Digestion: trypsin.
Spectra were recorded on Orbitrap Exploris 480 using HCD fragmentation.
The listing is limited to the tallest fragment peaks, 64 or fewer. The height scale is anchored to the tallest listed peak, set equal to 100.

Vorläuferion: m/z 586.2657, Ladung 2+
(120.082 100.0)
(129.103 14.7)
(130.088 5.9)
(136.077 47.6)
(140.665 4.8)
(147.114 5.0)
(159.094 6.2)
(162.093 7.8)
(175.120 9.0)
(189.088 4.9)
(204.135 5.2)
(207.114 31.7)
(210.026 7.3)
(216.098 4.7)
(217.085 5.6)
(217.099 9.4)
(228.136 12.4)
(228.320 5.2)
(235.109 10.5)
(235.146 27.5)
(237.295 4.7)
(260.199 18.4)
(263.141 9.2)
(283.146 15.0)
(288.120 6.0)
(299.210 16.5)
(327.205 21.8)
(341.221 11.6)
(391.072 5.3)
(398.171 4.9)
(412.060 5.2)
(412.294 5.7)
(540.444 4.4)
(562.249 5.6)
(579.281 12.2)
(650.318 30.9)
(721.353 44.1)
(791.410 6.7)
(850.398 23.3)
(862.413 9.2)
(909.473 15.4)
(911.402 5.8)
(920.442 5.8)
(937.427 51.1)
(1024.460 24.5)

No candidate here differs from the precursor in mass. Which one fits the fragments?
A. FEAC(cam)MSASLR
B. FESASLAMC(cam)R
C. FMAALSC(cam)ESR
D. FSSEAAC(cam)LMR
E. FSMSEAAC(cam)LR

D. Series b and y, matched ions: 2 for A, 3 for B, 2 for C, 8 for D and 4 for E.

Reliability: 99%
Marked peaks:
175.120 y1
579.281 y4
650.318 y5
721.353 y6
850.398 y7
937.427 y8
1024.460 y9
235.109 b2
562.249 y4-NH3
217.099 b2-H2O
207.114 a2
189.088 int SE-CO
217.085 int SE
288.120 int SEA
120.082 imm. F